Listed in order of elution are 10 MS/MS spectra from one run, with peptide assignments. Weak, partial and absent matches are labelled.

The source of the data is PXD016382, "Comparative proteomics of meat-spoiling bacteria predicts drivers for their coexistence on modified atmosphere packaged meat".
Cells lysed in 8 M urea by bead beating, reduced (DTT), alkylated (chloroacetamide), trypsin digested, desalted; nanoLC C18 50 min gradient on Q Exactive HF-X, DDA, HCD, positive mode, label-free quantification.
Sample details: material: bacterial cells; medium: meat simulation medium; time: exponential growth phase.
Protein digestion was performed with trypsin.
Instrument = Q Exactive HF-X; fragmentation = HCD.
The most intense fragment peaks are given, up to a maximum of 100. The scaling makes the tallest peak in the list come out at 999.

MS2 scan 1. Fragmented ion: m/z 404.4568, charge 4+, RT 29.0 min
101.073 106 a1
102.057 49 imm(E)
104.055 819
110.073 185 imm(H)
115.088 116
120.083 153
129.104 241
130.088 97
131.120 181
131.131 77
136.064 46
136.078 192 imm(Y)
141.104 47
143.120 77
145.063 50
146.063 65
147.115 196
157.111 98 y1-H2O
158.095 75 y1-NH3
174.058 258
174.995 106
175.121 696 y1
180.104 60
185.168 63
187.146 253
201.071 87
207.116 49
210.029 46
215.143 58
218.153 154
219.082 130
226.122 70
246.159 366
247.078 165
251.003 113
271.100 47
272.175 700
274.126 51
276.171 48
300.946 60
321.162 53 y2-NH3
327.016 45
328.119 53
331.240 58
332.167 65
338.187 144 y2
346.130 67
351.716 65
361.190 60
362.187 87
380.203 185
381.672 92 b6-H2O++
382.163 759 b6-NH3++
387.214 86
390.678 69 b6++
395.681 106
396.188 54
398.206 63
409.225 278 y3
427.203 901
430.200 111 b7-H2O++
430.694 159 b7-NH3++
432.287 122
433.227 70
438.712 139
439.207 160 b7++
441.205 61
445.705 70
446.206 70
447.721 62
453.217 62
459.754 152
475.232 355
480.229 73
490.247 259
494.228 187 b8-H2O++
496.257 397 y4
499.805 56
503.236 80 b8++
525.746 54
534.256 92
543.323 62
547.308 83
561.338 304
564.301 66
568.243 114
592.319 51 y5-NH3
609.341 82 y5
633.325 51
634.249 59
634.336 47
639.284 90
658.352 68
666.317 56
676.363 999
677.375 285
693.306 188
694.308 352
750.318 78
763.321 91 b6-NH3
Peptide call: QHDRNEPQLSAYR picked at isotope +1
Posterior probability: 99%
Species: Leuconostoc gelidum
Stretches of unproven order: Q1-E6

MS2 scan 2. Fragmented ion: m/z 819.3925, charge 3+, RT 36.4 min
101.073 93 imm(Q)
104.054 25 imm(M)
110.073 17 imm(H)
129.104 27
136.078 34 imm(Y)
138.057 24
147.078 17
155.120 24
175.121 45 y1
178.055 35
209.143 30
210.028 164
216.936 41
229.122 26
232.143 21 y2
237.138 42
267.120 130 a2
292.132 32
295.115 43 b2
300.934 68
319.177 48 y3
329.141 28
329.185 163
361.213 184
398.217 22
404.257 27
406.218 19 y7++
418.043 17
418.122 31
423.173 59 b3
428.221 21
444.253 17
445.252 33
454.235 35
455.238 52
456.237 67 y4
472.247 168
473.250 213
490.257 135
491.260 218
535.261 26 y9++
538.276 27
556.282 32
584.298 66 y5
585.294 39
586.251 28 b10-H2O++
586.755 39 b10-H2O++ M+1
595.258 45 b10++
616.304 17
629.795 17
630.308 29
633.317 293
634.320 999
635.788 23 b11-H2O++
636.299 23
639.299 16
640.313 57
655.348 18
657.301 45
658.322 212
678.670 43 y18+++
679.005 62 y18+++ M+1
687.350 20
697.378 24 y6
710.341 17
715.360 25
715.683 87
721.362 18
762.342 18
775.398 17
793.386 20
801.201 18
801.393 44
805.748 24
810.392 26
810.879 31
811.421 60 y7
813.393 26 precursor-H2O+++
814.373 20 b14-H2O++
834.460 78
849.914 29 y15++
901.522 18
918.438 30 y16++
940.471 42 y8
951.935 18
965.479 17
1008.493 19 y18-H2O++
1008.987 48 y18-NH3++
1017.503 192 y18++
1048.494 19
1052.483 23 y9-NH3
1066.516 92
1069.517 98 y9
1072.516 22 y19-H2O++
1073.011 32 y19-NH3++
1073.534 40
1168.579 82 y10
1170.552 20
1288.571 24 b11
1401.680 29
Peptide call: MYQPTHN(+0.98)TNTVVEENIQHSGR
Posterior probability: 60%
Could also be: MYQPTHNTN(+0.98)TVVEENIQHSGR (confidence 35%)
Positional isomers that this scan does not fully resolve.

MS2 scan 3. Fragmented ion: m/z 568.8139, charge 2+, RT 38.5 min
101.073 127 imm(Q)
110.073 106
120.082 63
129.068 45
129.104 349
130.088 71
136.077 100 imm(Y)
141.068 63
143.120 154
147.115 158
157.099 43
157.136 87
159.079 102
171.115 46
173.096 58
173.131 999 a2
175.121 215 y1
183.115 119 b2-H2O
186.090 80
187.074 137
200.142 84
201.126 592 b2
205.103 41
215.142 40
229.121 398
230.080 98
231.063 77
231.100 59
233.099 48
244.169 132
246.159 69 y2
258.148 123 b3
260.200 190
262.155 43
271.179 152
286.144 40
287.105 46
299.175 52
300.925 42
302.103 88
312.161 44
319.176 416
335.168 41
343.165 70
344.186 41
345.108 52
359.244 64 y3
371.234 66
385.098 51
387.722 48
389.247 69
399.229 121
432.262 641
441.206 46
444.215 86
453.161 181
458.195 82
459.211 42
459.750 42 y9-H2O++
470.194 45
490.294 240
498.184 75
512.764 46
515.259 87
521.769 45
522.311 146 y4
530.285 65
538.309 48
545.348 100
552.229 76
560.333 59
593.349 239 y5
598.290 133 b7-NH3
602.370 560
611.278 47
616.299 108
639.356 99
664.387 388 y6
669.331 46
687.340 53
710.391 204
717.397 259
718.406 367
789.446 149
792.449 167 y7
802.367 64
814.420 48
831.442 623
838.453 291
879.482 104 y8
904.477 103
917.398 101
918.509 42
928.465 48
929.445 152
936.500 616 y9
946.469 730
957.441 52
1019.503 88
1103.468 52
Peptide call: SLGSQAAYIAR
Posterior probability: 99%
Precursor error: +12.9 ppm
Stretches of unproven order: S1-L2

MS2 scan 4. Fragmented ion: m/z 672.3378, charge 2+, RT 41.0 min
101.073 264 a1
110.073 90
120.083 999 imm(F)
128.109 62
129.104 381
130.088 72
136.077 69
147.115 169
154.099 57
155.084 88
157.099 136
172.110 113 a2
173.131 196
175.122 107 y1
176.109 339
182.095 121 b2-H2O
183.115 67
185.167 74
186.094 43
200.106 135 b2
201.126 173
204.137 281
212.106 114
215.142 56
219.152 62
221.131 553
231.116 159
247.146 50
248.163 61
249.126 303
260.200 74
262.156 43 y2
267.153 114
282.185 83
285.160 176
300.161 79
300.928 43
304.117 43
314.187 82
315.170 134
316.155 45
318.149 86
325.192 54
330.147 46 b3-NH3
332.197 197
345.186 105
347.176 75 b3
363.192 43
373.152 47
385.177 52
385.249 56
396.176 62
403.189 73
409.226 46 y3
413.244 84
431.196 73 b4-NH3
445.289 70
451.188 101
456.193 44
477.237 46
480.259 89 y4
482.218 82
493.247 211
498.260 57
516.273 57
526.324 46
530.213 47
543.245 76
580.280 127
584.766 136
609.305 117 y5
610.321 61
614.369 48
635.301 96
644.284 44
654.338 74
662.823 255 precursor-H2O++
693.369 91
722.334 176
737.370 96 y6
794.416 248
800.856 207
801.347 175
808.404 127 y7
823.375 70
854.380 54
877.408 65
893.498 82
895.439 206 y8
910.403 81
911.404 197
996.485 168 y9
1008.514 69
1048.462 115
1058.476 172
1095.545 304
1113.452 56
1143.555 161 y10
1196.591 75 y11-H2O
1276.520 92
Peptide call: QAFTSAQEAFSR picked at isotope +1
Posterior probability: 99%
Stretches of unproven order: Q1-A2

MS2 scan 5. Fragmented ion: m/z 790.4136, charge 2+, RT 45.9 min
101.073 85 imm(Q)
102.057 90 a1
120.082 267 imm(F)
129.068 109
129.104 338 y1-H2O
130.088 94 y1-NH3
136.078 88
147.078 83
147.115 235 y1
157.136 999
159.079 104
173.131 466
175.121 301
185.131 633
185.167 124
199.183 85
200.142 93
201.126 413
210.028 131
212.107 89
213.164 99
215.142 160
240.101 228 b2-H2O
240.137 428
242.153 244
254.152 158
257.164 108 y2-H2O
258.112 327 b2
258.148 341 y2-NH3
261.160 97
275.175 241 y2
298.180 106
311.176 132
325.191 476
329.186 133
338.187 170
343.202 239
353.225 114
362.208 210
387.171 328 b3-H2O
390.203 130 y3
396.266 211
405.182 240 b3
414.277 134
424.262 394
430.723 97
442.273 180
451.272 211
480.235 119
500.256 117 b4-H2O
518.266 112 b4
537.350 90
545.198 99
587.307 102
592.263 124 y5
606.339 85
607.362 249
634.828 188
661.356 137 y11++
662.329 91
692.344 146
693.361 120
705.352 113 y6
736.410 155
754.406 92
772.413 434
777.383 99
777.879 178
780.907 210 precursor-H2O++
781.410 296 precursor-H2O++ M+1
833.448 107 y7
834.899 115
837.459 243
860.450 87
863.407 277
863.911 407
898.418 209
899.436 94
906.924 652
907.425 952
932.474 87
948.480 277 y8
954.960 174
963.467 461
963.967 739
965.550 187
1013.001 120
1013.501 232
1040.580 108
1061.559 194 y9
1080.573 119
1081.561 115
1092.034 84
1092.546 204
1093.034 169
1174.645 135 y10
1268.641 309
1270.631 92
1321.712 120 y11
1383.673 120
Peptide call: EQFLIDKLSDDQK picked at isotope +1
Posterior probability: 99%
Species: Leuconostoc gelidum
Stretches of unproven order: E1-Q2, S9-D10

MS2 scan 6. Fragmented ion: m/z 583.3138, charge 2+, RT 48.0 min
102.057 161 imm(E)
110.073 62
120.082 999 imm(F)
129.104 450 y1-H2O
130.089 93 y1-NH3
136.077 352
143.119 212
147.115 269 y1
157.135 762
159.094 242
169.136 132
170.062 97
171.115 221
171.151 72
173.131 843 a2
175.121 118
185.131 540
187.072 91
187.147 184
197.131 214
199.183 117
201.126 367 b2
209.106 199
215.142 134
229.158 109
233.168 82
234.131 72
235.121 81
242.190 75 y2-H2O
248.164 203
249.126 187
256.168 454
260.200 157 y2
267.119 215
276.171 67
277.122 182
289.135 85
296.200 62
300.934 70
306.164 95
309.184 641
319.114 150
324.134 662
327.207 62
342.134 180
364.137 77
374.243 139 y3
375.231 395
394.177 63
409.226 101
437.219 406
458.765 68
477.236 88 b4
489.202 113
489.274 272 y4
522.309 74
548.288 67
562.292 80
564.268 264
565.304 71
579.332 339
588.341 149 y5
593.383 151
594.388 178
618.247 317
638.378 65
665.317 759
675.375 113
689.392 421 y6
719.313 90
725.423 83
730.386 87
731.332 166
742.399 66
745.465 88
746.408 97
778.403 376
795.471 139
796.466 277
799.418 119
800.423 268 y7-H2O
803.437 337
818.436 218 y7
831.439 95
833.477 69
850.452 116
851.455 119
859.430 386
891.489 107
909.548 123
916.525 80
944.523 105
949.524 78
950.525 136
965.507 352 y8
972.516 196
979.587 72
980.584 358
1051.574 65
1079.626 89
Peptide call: SLFETVN(+0.98)NLK
Posterior probability: 70%
Could also be: SLFETVNN(+0.98)LK (confidence 30%)
Positional isomers that this scan does not fully resolve.

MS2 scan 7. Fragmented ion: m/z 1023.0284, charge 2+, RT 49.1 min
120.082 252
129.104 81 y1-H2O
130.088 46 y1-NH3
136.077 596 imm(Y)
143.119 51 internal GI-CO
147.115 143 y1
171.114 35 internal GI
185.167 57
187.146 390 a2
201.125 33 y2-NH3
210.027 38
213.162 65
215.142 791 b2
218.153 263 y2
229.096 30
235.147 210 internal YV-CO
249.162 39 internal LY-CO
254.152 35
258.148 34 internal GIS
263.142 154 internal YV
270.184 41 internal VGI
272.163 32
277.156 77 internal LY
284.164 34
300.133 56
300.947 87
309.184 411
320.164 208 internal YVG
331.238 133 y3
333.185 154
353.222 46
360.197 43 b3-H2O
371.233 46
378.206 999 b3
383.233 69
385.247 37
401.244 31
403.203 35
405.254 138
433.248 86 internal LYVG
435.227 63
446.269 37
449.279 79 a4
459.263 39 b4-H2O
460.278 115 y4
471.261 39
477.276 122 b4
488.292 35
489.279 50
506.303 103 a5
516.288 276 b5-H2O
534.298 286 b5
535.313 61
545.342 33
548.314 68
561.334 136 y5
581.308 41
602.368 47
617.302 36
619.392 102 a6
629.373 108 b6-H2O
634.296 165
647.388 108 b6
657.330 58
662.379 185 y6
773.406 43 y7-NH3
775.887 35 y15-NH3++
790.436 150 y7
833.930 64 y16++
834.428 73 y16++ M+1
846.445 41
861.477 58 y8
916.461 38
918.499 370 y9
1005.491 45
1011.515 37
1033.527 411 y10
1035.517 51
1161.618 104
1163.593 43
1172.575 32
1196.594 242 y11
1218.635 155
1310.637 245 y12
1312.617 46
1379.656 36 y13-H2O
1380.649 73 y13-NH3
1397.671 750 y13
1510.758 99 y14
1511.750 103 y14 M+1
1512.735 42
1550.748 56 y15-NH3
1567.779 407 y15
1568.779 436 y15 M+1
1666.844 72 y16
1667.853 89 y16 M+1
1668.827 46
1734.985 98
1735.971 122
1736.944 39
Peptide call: TLYVGISNYDGAQTTEIAK picked at isotope +1
Posterior probability: 99%
Species: Leuconostoc gelidum
Stretches of unproven order: T1-L2

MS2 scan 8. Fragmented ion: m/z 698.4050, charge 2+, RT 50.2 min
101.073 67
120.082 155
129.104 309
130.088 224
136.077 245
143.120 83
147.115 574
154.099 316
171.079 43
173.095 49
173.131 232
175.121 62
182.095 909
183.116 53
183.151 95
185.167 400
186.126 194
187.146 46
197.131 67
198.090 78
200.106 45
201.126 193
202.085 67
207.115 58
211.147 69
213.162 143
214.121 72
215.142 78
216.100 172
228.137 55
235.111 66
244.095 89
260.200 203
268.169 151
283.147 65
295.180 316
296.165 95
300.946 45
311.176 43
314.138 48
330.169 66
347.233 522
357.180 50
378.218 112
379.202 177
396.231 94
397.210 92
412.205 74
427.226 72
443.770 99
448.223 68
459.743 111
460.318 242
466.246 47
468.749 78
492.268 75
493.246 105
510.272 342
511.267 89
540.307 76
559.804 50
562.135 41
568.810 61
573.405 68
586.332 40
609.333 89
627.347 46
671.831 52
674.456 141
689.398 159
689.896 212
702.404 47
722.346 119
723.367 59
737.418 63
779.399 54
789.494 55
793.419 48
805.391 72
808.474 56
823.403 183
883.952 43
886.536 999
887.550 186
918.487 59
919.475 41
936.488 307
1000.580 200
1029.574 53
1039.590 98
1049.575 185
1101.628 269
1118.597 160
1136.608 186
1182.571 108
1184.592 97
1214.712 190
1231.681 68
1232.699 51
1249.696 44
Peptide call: unidentified

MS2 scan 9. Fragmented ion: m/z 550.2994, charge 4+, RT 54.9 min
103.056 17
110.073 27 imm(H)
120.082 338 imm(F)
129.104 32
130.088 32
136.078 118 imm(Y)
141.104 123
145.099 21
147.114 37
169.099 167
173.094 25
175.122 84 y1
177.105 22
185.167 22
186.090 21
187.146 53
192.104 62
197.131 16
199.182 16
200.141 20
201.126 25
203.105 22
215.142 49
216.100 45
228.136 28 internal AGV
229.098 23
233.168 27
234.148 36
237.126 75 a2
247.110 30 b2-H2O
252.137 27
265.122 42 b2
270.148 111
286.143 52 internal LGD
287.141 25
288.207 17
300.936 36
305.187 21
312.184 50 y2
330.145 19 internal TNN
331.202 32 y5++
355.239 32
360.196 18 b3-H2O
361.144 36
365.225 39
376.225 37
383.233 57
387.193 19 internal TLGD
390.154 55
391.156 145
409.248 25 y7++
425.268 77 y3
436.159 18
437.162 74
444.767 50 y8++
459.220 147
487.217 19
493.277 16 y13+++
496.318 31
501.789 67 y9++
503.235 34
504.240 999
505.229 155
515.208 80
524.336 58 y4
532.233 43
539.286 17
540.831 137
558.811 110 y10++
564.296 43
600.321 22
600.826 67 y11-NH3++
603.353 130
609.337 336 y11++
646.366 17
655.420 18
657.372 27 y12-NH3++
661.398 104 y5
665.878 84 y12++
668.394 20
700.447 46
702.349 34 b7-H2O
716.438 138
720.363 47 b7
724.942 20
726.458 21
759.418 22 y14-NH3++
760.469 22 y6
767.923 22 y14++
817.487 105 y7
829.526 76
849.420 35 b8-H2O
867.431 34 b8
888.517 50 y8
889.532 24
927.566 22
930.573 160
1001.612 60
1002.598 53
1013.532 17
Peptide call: YTLGDLGFITNNAGVHVLHR picked at isotope +1
Posterior probability: 99%
Stretches of unproven order: Y1-T2, L3-L6

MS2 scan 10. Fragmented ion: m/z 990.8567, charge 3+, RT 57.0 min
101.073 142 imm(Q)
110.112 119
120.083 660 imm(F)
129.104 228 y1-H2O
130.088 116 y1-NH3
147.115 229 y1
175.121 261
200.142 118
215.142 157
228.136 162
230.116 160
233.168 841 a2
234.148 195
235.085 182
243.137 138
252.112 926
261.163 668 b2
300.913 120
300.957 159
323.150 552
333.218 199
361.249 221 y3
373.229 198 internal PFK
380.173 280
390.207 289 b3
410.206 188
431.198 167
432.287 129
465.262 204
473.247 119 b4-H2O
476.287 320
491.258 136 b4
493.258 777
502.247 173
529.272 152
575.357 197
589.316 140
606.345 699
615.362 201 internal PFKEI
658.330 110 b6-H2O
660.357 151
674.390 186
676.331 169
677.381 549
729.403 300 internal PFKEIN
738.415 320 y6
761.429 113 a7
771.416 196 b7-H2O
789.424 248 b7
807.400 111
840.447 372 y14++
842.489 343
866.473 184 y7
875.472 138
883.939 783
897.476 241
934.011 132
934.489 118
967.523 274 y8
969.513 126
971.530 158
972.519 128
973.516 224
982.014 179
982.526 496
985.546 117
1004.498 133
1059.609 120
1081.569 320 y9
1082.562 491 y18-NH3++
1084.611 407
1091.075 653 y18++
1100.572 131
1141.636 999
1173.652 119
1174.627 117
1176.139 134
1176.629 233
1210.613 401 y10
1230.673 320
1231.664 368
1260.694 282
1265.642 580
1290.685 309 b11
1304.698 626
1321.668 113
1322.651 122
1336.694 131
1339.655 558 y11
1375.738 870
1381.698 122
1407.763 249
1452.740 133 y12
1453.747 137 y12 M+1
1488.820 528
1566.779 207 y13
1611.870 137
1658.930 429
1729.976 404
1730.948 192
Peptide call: FLETQGIPFKEINIEENTQYVDTLK picked at isotope +1
Posterior probability: 99%
Stretches of unproven order: F1-L2, Q5-I7, P8-E11, Y20-D22, T23-L24